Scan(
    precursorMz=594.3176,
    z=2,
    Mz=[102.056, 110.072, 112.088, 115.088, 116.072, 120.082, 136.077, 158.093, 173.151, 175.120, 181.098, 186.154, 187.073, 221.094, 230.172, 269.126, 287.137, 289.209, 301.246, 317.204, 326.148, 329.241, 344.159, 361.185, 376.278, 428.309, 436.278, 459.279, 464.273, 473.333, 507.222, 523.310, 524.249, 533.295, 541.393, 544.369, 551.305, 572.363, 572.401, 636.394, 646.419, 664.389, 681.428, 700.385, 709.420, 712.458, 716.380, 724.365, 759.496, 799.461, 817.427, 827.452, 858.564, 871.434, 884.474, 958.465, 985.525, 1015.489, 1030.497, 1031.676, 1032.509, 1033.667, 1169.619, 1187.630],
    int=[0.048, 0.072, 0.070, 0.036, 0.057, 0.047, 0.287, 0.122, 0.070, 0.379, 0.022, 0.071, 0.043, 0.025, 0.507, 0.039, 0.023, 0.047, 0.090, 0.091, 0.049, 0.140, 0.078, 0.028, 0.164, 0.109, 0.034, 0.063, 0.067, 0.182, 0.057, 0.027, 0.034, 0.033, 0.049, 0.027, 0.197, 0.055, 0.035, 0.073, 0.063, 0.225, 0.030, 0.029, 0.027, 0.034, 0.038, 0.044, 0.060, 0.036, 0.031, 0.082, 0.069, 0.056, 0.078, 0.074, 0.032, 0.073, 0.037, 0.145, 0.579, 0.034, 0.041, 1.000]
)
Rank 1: [TMT6plex]-SFSLYGER - 0.99
Modifications: a TMT 6/10/11-plex tag on the N-terminus
Chemical formula: C51[13C]4H83N12[15N]O16
Calculated monoisotopic mass: 1186.6185 Da
Precursor mass error: +1.8 ppm
Intensity explained: 57%
Backbone bonds with an ion: 7 of 7
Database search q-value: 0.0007
Protein: Aminotransferase (tyrB1, Q0KCH9)
Taxon: Cupriavidus necator
Neutral mass: 1186.621 Da
Peaks accounted for:
102.056	imm E
112.088	imm R-17
120.082	imm F
136.077	imm Y
158.093	y1-17
175.120	y1
230.172	whole tag
287.137	y2-17
289.209	a1
317.204	b1
344.159	y3-17
361.185	y3
436.278	a2
464.273	b2
507.222	y4-17
523.310	a3
524.249	y4
533.295	b3-18
551.305	b3
636.394	a4
664.389	b4
724.365	y6
799.461	a5
827.452	b5
871.434	y7
884.474	b6
1187.630	prec

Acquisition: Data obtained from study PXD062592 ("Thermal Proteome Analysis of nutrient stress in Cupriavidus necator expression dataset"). The sample analysed here came from Cupriavidus necator H16. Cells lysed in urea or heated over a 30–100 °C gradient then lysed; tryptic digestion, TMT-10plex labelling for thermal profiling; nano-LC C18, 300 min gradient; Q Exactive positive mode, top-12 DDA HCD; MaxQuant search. Recorded for this sample: strain: H16; material: cells. Enzyme: trypsin. Data acquired on Q Exactive. Fragment peaks have been charge-reduced to 1+ wherever their charge could be determined.